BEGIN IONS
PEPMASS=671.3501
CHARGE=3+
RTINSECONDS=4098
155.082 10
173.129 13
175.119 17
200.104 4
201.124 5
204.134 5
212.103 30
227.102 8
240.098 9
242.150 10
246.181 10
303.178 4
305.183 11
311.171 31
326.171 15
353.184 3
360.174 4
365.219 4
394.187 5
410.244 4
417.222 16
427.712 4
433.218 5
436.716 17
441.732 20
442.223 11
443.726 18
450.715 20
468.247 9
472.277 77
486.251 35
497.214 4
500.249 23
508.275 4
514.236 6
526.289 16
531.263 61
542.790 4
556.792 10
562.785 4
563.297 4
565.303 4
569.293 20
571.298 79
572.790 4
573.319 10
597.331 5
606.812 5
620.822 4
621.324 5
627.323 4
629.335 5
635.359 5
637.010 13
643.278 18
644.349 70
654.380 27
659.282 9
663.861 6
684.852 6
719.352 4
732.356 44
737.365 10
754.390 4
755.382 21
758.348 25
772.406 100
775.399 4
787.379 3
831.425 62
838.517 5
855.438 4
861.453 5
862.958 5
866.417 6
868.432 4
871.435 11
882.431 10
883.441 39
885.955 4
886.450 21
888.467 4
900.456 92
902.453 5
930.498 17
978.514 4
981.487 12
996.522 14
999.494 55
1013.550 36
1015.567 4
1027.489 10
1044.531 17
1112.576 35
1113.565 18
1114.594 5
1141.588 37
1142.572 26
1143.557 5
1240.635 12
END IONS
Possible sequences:
1. (ac)-AKPSHSSYVLQQLNNQR [0.99]
Molecular formula: C86H138N28O28
Calculated monoisotopic mass: 2011.0235 Da
Explained intensity: 43%
Source protein: Zinc finger and BTB domain-containing protein 1 (ZBTB1, Q9Y2K1)
Protein positions: 2-18
Protein's organism: Homo sapiens
Observed mass: 2011.028 Da
Annotated peaks: 175.119 -> y(1), 303.178 -> y(2), 417.222 -> y(3), 531.263 -> y(4), 644.349 -> y(5), 772.406 -> y(6), 900.456 -> y(7), 1013.550 -> y(8), 885.955 -> y(15)++, 242.150 -> b(2), 563.297 -> b(5), 737.365 -> b(7), 450.715 -> b(8)++, 999.494 -> b(9), 500.249 -> b(9)++, 1112.576 -> b(10), 556.792 -> b(10)++, 1240.635 -> b(11), 620.822 -> b(11)++, 684.852 -> b(12)++, 855.438 -> b(15)++, 514.236 -> y(4)-NH3, 627.323 -> y(5)-NH3, 755.382 -> y(6)-NH3, 883.441 -> y(7)-NH3, 442.223 -> y(7)-NH3++, 996.522 -> y(8)-NH3, 719.352 -> b(7)-H2O, 360.174 -> b(7)-H2O++, 981.487 -> b(9)-H2O, 659.282 -> int PSHSSY, 621.324 -> b(11)++ M+1

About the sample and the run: The sample is from Homo sapiens. The sample: strain: HEK293T; material: cells. Peptides were generated by digestion with trypsin. The fragmentation method was HCD.